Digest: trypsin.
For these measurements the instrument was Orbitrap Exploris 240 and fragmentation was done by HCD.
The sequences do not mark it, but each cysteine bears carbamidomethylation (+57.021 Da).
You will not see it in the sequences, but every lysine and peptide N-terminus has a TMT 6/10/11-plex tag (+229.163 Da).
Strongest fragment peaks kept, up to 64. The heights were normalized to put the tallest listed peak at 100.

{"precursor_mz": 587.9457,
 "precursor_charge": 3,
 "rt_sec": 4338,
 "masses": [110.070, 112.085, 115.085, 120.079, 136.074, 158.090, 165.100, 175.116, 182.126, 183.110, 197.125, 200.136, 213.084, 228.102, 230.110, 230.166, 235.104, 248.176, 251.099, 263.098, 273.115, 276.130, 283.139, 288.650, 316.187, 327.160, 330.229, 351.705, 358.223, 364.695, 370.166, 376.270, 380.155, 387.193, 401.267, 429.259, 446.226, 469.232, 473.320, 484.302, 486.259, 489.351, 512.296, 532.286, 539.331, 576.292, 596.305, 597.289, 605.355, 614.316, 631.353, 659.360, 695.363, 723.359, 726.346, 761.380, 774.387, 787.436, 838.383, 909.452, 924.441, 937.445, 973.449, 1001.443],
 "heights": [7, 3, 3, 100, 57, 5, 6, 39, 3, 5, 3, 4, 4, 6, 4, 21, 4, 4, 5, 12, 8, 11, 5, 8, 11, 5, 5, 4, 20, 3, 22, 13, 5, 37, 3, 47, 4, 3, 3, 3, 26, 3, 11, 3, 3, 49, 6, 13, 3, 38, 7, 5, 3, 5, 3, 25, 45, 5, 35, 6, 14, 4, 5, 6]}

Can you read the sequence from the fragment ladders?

The precursor m/z of 587.9457 at charge 3+ translates to a neutral mass of 1760.815 Da.

With water plus a proton (19.018) as the starting point, the y ladder from the C-terminus reads:
y1 175.116: +156.098 = R
y3 387.193: +212.077 = a gap that fits D + P (order open)
y4 486.259: +99.066 = V
y5 614.316: +128.057 = Q
y6 761.380: +147.064 = F
y7 924.441: +163.061 = Y
Subtracting the last y ion from MH+: 837.38 = residues not identified by this step

We read the b series from the N-terminus, starting from a proton (1.007):
b1 358.223: +357.216 = Q with the terminal +229.16
b2 429.259: +71.036 = A
b3 576.292: +147.033 = M(+15.99)
b4 723.359: +147.067 = F
b5 838.383: +115.024 = D
b6 1001.443: +163.060 = Y

That gives QAM(+15.99)FDYFQV<gap 212.077>R; these steps do not settle the rest.

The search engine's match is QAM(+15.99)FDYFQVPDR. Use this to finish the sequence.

PD accounts for the 212.077 gap (calc. 212.080).
Calculated mass 1760.839 Da; observed 1760.815 Da.

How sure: almost certain
Fragment annotation:
mz,ion
112.085,imm(R-NH3)
120.079,imm(F)
136.074,imm(Y)
158.090,y1-NH3
175.116,y1
197.125,int VP
213.084,int PD
230.166,whole tag
235.104,int FD-CO
263.098,int FD
273.115,y2-NH3
276.130,int FQ
330.229,a1
358.223,b1
370.166,y3-NH3
387.193,y3
401.267,a2
429.259,b2
469.232,y4-NH3
486.259,y4
512.296,b3-CH4SO
576.292,b3
596.305,y5-H2O
597.289,y5-NH3
614.316,y5
659.360,b4-CH4SO
695.363,a4
723.359,b4
761.380,y6
774.387,b5-CH4SO
838.383,b5
924.441,y7
937.445,b6-CH4SO
973.449,a6
1001.443,b6